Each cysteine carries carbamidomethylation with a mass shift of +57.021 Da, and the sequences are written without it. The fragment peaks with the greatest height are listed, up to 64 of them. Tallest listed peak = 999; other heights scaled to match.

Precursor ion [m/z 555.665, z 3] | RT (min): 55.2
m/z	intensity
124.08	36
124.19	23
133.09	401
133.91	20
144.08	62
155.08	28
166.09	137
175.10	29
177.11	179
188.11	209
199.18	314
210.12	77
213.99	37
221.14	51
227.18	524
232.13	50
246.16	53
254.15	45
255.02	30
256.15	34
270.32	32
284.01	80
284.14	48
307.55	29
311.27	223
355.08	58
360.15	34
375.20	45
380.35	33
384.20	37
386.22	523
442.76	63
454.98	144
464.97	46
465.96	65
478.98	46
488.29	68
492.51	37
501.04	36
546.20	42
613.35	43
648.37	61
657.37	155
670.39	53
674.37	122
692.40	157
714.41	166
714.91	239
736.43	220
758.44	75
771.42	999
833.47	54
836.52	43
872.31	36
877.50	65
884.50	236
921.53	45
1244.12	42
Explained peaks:
246.16,y2+
375.20,y3+
188.11,y3++
488.29,y4+
674.37,y5+
771.42,y6+
386.22,y6++
884.50,y7+
442.76,y7++
Suggested sequence: [Carbamyl]-NRLKLLLPWLEAR
Estimated probability: 90%
Could also be: n/a
Modifications: carbamylation on the N-terminus
Molecular formula: C77H129N23O18
Calculated mass: 1663.9886 Da
Species: Homo sapiens
Observed mass: 1663.973 Da
Residues the ladder does not order: N1-L6, A12-R13

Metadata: The sample was prepared from Homo sapiens. Digestion enzyme: trypsin. The technique used to fragment the peptides was HCD.